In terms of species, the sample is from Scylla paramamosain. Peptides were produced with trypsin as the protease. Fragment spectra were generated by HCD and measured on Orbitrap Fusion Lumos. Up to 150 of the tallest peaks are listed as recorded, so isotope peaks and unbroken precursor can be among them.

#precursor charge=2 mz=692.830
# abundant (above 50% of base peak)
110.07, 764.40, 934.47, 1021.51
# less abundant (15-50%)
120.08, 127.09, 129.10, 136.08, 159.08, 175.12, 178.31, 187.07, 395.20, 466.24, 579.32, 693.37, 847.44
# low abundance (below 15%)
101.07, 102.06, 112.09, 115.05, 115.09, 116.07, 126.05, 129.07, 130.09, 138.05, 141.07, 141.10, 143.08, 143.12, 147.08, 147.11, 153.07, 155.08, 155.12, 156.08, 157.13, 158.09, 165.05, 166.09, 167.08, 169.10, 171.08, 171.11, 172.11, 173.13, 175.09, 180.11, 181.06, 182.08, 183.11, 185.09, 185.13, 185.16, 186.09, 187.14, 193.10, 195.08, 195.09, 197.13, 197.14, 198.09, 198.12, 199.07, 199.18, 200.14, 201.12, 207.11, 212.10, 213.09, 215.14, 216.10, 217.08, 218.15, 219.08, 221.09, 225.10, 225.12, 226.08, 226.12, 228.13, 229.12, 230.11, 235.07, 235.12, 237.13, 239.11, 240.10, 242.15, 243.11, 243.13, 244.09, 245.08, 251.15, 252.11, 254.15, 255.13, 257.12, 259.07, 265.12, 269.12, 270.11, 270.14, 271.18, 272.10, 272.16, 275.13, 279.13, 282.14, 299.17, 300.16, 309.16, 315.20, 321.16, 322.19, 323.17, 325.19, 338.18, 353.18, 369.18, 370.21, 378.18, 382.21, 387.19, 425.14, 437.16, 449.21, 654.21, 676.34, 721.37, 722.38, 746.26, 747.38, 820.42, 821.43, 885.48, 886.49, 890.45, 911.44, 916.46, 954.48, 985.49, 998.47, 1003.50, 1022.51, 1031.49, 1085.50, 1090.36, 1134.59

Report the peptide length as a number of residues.
13 residues in total.

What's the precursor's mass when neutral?
1383.645 Da, which is the difference m/z − 1.00728 multiplied by 2.

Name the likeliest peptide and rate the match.
DALSSM(ox)ANIAGYR
Estimated confidence: almost certain
Not ruled out: none in contention

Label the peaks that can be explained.
mz,ion
175.12,y1
338.18,y2
395.20,y3
466.24,y4
579.32,y5
764.40,y7
911.44,y8
998.47,y9
1085.50,y10
187.07,b2
300.16,b3
387.19,b4
158.09,y1-17
321.16,y2-17
378.18,y3-17
449.21,y4-17
676.34,y6-17
747.38,y7-17
847.44,y8-64
934.47,y9-64
1021.51,y10-64
1134.59,y11-64
282.14,b3-18
369.18,b4-18
159.08,a2
272.16,a3
242.15,int. IAG
299.17,int. ANI
370.21,int. ANIA
112.09,imm R-17
136.08,imm Y
1022.51,y10-64+i

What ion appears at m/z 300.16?
Assignment for m/z 300.16: b3, i.e. the first 3 residues (DAL), charge 1+.

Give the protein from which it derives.
NAD(P) transhydrogenase, mitochondrial (O3P69_012893, A0AAW0TS36), residues 184 to 196.

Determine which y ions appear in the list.
y1, y2, y3, y4, y5, y7, y8, y9 and y10.